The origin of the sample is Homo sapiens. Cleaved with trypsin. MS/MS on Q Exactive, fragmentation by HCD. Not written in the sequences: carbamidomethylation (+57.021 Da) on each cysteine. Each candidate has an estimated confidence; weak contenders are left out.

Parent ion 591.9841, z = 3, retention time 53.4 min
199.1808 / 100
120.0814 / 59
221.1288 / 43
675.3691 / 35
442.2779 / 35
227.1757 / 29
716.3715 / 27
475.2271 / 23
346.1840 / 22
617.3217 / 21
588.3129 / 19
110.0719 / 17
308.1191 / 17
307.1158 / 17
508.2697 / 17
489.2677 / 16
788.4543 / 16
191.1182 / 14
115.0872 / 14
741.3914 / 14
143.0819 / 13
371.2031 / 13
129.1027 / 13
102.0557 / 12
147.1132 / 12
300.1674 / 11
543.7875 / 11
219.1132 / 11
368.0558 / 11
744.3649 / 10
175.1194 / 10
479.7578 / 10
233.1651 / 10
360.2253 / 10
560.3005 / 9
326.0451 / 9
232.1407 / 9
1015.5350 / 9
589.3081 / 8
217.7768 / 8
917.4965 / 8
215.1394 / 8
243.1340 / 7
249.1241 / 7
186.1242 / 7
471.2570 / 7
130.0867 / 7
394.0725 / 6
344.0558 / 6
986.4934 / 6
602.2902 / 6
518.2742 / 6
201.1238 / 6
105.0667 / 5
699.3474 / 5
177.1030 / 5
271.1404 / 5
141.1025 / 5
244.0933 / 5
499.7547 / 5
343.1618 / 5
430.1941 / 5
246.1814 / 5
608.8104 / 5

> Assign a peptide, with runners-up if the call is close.
AAGK(+114.04)SGSALELSVENVK
Chance of being right: 99%

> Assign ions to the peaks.
102.0557 -> Imm-E; 115.0872 -> a2; 129.1027 -> y1-H2O; 130.0867 -> y1-NH3; 143.0819 -> b2; 147.1132 -> y1; 246.1814 -> y2; 360.2253 -> y3; 471.2570 -> y4-H2O; 489.2677 -> y4; 675.3691 -> y6; 699.3474 -> b14-NH3++; 716.3715 -> a8; 744.3649 -> b8; 788.4543 -> y7; 917.4965 -> y8; 986.4934 -> b10

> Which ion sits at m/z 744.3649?
m/z 744.3649: b8, the first 8 residues (AAGKSGSA), charge 1+.

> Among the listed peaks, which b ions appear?
b2, b8 and b10.

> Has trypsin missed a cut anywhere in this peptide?
None were missed.